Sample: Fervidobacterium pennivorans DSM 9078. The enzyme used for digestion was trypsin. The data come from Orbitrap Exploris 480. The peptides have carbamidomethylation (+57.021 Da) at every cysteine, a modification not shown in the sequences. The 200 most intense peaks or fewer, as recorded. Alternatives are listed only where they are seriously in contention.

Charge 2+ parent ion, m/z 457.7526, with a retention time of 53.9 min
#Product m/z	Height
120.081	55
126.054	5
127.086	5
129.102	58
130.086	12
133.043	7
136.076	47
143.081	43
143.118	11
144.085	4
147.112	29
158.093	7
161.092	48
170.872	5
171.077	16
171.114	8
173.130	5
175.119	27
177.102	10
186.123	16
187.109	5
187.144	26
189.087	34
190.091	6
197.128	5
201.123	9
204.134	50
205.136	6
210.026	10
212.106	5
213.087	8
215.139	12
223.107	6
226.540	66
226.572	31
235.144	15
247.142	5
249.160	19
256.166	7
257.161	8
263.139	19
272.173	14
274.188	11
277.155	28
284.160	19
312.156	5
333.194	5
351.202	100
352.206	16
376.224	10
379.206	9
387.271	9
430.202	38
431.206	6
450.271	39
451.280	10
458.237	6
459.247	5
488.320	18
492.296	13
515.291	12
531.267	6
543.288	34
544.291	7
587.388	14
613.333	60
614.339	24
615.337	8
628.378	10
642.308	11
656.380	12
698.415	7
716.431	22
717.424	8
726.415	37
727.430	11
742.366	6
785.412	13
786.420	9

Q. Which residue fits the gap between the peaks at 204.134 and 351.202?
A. Subtraction gives 147.068, which matches the residue mass of phenylalanine (F) (147.068).

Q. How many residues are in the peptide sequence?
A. Residue count: 8.

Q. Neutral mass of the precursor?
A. Take the m/z, subtract 1.00728, multiply what remains by 2, and you get 913.491 Da.

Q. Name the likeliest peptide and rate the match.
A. STIYVFGK, 99%

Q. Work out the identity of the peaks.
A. imm(F) at 120.081 | y1-H2O at 129.102 | y1-NH3 at 130.086 | imm(Y) at 136.076 | y1 at 147.112 | a2 at 161.092 | b2-H2O at 171.077 | y2-H2O at 186.123 | y2-NH3 at 187.109 | internal TI-CO at 187.144 | b2 at 189.087 | b2 13C at 190.091 | internal TI-H2O at 197.128 | y2 at 204.134 | y2 13C at 205.136 | internal TI at 215.139 | internal YV-CO at 235.144 | internal VF at 247.142 | internal IY-CO at 249.160 | internal YV at 263.139 | internal IY at 277.155 | b3-H2O at 284.160 | y3-H2O at 333.194 | y3 at 351.202 | y3 13C at 352.206 | internal IYV at 376.224 | y4 at 450.271 | y5 at 613.333 | y5 13C at 614.339 | y5 13C2 at 615.337 | y6 at 726.415
Probably co-isolated: RGSEIIEVTIVR [z=3] - y1 at 175.119 | y2 at 274.188 | y3 at 387.271 | b4 at 430.202 | y4 at 488.320 | b5 at 543.288 | y5 at 587.388 | y6 at 716.431 | b7 at 785.412